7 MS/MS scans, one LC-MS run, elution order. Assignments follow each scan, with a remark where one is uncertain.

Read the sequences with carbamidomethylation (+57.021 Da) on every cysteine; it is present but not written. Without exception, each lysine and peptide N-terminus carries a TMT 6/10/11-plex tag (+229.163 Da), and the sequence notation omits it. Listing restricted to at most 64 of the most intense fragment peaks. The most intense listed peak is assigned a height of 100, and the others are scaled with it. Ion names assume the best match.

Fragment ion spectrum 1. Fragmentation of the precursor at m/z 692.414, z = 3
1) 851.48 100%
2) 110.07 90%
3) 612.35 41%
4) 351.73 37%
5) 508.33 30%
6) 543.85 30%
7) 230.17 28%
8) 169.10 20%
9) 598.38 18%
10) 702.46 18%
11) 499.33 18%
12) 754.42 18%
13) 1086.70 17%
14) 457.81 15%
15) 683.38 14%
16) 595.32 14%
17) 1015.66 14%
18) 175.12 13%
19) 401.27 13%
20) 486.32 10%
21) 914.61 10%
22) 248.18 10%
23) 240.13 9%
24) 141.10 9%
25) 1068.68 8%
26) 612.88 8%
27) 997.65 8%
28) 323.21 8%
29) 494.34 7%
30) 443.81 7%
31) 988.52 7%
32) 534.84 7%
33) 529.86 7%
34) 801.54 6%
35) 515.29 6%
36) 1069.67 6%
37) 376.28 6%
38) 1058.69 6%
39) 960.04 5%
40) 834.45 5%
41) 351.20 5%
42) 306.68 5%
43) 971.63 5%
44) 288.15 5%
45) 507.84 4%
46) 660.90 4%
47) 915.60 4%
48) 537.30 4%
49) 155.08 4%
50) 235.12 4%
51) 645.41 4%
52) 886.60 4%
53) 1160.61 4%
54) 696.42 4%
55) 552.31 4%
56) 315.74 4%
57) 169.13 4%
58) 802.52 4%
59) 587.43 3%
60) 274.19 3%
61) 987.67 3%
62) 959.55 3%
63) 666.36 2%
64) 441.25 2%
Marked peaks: 175.12 -> y_1 +R | 515.29 -> y_5 | 612.35 -> y_6 +P | 306.68 -> y_6++ | 683.38 -> y_7 +A | 754.42 -> y_8 +A | 851.48 -> y_9 +P | 1160.61 -> y_12 +TAH | 587.43 -> b_1 +K | 702.46 -> b_2 +D | 351.73 -> b_2++ | 801.54 -> b_3 +V | 401.27 -> b_3++ | 914.61 -> b_4 +L | 457.81 -> b_4++ | 1015.66 -> b_5 +T | 508.33 -> b_5++ | 1086.70 -> b_6 +A | 543.85 -> b_6++ | 696.42 -> b_9++ +HPA | 441.25 -> y_4-NH3 | 595.32 -> y_6-NH3 | 666.36 -> y_7-NH3 | 834.45 -> y_9-NH3 | 997.65 -> b_5-H2O | 499.33 -> b_5-H2O++ | 1068.68 -> b_6-H2O | 1069.67 -> b_6-NH3 | 534.84 -> b_6-H2O++ | 141.10 -> int PA-CO | 155.08 -> int PG | 169.10 -> int PA | 235.12 -> int HP | 240.13 -> int PAA | 351.20 -> int PGPV | 110.07 -> immonium H | 230.17 -> tag ion
Proposed peptide: KDVLTAHPAAPGPVSR isolated at M+1
P(correct): 0.99
Elemental formula: C87[13C]8H158N24[15N]2O25
Intensity explained: 80%

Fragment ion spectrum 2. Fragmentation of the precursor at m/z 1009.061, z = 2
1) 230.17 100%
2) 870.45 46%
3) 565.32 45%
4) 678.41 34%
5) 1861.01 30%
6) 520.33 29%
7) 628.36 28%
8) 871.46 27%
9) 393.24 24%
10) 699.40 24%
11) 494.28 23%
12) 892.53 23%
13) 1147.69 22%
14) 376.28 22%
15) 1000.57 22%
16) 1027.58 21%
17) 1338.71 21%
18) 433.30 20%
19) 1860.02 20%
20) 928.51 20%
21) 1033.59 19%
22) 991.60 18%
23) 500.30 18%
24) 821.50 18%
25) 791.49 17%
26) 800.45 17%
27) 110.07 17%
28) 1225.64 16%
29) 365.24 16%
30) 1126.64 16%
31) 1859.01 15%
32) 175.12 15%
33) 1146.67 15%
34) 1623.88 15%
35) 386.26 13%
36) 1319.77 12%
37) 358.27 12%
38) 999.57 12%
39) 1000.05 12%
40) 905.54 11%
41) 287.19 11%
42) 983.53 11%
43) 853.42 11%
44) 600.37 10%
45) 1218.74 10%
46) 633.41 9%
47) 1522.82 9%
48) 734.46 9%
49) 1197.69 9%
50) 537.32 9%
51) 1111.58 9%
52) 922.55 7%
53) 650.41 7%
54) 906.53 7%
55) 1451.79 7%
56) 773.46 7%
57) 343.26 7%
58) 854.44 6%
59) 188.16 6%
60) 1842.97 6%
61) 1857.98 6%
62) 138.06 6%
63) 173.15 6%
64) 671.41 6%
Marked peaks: 175.12 -> y_1 +R | 870.45 -> y_8 | 983.53 -> y_9 +I | 1111.58 -> y_10 +Q | 1225.64 -> y_11 +N | 1338.71 -> y_12 +L | 1451.79 -> y_13 +I | 1522.82 -> y_14 +A | 1623.88 -> y_15 +T | 393.24 -> b_1 +Y | 494.28 -> b_2 +T | 565.32 -> b_3 +A | 678.41 -> b_4 +I | 791.49 -> b_5 +L | 905.54 -> b_6 +N | 1033.59 -> b_7 +Q | 1146.67 -> b_8 +I | 853.42 -> y_8-NH3 | 365.24 -> a_1 | 537.32 -> a_3 | 650.41 -> a_4 | 1000.05 -> p-NH3++ | 110.07 -> immonium H | 230.17 -> tag ion
Proposed peptide: YTAILNQIPSHSSSIR isolated at M+1
P(correct): 0.99
Elemental formula: C86[13C]4H147N24[15N]O27
Intensity explained: 46%

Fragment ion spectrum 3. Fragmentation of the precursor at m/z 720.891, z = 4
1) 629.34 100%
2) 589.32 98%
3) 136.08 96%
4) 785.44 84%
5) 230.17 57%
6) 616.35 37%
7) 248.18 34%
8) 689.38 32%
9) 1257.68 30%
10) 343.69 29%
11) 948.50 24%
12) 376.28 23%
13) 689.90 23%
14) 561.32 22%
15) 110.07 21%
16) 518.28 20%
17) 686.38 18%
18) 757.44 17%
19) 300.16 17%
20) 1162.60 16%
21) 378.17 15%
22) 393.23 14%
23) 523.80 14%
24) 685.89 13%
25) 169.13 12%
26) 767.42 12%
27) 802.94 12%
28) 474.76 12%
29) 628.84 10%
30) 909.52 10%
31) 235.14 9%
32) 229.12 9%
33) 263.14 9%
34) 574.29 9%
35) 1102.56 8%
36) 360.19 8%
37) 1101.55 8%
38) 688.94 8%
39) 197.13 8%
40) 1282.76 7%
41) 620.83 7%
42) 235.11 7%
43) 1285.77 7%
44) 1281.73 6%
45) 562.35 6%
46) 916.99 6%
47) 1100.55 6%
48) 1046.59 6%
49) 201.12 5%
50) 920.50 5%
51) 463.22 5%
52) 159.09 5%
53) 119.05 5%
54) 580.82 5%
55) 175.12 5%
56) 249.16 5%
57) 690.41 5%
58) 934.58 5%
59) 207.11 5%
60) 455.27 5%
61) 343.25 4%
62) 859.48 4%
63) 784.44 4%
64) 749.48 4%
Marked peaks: no assignments
Proposed peptide: no reliable match

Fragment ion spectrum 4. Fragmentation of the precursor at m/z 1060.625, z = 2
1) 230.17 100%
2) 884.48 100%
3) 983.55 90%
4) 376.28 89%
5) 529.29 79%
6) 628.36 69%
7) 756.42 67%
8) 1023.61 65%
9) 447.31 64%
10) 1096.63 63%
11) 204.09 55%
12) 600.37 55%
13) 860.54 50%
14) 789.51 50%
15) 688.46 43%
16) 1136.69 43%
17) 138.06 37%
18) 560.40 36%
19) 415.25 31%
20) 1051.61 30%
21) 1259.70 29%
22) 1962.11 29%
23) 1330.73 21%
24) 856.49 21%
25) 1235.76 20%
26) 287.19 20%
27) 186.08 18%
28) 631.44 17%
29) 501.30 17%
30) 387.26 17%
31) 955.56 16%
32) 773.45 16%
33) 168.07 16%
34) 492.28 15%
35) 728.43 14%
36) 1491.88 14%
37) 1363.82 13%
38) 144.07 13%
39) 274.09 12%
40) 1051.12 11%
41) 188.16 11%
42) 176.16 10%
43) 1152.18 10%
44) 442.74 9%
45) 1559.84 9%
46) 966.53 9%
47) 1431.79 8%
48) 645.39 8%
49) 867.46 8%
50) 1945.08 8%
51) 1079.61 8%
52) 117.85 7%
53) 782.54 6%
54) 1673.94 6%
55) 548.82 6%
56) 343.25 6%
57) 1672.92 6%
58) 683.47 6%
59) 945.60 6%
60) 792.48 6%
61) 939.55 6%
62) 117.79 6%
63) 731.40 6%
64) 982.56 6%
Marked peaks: 376.28 -> y_1 +K | 447.31 -> y_2 +A | 560.40 -> y_3 +L | 631.44 -> y_4 +A | 688.46 -> y_5 +G | 789.51 -> y_6 +T | 860.54 -> y_7 +A | 1023.61 -> y_8 +Y | 1136.69 -> y_9 +I | 1235.76 -> y_10 +V | 1363.82 -> y_11 +Q | 1491.88 -> y_12 +Q | 287.19 -> b_1 +G | 415.25 -> b_2 +Q | 529.29 -> b_3 +N | 628.36 -> b_4 +V | 756.42 -> b_5 +Q | 884.48 -> b_6 +Q | 983.55 -> b_7 +V | 1096.63 -> b_8 +I | 1259.70 -> b_9 +Y | 1330.73 -> b_10 +A | 1431.79 -> b_11 +T | 1559.84 -> b_13 +GA | 1672.92 -> b_14 +L | 867.46 -> b_6-NH3 | 966.53 -> b_7-NH3 | 1079.61 -> b_8-NH3 | 387.26 -> a_2 | 501.30 -> a_3 | 600.37 -> a_4 | 728.43 -> a_5 | 856.49 -> a_6 | 955.56 -> a_7 | 1051.61 -> p-NH3++ | 230.17 -> tag ion
Proposed peptide: GQNVQQVIYATGALAK isolated at M+1
P(correct): 0.99
Elemental formula: C89[13C]8H161N23[15N]2O27
Intensity explained: 80%

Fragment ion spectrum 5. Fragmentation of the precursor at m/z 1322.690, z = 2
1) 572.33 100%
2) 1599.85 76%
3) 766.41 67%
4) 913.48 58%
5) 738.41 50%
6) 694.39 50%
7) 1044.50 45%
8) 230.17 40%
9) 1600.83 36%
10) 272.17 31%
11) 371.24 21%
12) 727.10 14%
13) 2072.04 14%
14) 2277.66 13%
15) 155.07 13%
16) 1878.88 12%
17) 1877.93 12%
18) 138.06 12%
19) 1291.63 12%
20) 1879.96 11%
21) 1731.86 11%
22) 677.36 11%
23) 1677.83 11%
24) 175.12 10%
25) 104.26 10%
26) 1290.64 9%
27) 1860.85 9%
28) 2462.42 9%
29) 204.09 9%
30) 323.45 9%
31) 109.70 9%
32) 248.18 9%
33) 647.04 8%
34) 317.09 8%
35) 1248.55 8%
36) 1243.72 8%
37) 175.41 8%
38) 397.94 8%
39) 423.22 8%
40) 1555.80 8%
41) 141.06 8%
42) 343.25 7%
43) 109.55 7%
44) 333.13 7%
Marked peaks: 175.12 -> y_1 +R | 272.17 -> y_2 +P | 371.24 -> y_3 +V | 694.39 -> y_6 +PPE | 1290.64 -> y_12 | 1599.85 -> y_15 +PVL | 1877.93 -> y_17 +FM | 2072.04 -> y_19 +GH | 343.25 -> b_1 +L | 572.33 -> b_3 +ND | 766.41 -> b_5 +GH | 913.48 -> b_6 +F | 1044.50 -> b_7 +M | 677.36 -> y_6-NH3 | 738.41 -> a_5 | 423.22 -> int PPEV | 230.17 -> tag ion
Proposed peptide: LNDGHFMPVLGFGTYAPPEVPR isolated at M+1
P(correct): 0.90
Elemental formula: C120[13C]4H184N29[15N]O32S
Intensity explained: 68%

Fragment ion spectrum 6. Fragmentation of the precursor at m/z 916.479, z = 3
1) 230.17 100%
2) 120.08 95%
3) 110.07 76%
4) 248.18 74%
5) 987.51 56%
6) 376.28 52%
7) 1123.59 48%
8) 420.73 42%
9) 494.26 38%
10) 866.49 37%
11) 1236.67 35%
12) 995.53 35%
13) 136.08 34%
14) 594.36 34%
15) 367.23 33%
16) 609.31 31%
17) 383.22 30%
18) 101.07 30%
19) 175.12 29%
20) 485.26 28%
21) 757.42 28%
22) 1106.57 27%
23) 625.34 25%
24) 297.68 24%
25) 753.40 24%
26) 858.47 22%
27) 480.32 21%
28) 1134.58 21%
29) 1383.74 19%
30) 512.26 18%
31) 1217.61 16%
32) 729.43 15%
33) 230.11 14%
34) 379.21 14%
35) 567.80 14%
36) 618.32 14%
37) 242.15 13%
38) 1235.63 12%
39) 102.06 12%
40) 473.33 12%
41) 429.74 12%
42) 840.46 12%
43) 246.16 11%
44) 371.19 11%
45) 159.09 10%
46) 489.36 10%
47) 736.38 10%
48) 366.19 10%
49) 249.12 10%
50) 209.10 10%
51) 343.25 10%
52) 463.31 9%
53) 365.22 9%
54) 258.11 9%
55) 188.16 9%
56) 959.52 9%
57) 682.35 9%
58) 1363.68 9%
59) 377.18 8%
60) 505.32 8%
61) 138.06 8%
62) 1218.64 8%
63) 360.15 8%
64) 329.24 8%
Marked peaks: 175.12 -> y_1 +R | 246.16 -> y_2 +A | 383.22 -> y_3 +H | 512.26 -> y_4 +E | 625.34 -> y_5 +L | 753.40 -> y_6 +Q | 866.49 -> y_7 +L | 995.53 -> y_8 +E | 1123.59 -> y_9 +Q | 1236.67 -> y_10 +L | 1383.74 -> y_11 +F | 367.23 -> b_1 +H | 480.32 -> b_2 +L | 594.36 -> b_3 +N | 297.68 -> b_3++ | 757.42 -> b_4 +Y | 379.21 -> b_4++ | 858.47 -> b_5 +T | 429.74 -> b_5++ | 987.51 -> b_6 +E | 494.26 -> b_6++ | 1134.58 -> b_7 +F | 567.80 -> b_7++ | 1235.63 -> b_8 +T | 618.32 -> b_8++ | 1363.68 -> b_9 +Q | 682.35 -> b_9++ | 366.19 -> y_3-NH3 | 736.38 -> y_6-NH3 | 840.46 -> b_5-H2O | 420.73 -> b_5-H2O++ | 485.26 -> b_6-H2O++ | 1217.61 -> b_8-H2O | 609.31 -> b_8-H2O++ | 959.52 -> a_6 | 209.10 -> int HA | 230.11 -> int TQ | 242.15 -> int LQ | 249.12 -> int FT | 258.11 -> int QE | 371.19 -> int LQE | 377.18 -> int FTQ | 101.07 -> immonium Q | 102.06 -> immonium E | 110.07 -> immonium H | 120.08 -> immonium F | 136.08 -> immonium Y | 230.17 -> tag ion
Proposed peptide: HLNYTEFTQFLQELQLEHAR isolated at M+1
P(correct): 0.99
Elemental formula: C122[13C]4H189N32[15N]O36
Intensity explained: 82%

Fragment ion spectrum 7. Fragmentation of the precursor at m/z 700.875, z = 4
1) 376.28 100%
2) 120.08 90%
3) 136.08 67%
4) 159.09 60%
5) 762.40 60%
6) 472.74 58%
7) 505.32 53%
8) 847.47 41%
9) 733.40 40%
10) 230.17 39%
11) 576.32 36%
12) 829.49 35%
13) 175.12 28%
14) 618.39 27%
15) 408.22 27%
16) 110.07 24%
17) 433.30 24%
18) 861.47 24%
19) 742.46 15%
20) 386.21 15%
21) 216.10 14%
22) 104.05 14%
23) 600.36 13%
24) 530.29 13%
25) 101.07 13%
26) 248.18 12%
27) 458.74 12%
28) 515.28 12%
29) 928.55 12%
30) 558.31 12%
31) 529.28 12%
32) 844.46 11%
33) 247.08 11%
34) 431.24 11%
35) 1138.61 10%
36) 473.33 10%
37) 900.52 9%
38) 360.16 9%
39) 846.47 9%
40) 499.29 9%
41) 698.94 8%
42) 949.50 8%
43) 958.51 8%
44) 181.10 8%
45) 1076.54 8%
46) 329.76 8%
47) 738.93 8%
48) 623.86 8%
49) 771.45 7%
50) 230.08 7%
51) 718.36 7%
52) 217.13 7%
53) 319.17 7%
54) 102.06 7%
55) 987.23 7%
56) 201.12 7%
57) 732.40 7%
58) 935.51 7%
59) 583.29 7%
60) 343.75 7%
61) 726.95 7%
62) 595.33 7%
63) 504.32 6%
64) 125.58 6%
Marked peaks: 376.28 -> y_1 +K | 505.32 -> y_2 +E | 618.39 -> y_3 +L | 847.47 -> y_6 +GGD | 1138.61 -> y_8 +YQ | 576.32 -> b_4 | 762.40 -> b_5 +W | 861.47 -> b_6 +V | 1076.54 -> b_8 +SQ | 958.51 -> y_7-NH3 | 558.31 -> b_4-H2O | 216.10 -> int SQ | 230.08 -> int GGD | 247.08 -> int DM | 360.16 -> int LDM | 101.07 -> immonium Q | 102.06 -> immonium E | 104.05 -> immonium M | 136.08 -> immonium Y | 159.09 -> immonium W | 230.17 -> tag ion
Proposed peptide: SGTTWVSQILDMIYQGGDLEK isolated at M+1
P(correct): 0.90
Elemental formula: C119[13C]8H201N27[15N]2O39S
Intensity explained: 49%

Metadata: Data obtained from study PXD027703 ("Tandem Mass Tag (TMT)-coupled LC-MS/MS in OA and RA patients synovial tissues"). The sample material stems from Homo sapiens. Conditions of this sample: run type: fraction series; material: synovial tissue; mixed groups: rheumatoid arthritis pools and osteoarthritis pools; extract: high pH reversed-phase peptide fraction. Enzyme used for proteolysis: trypsin. Instrument and fragmentation method: Q Exactive, HCD.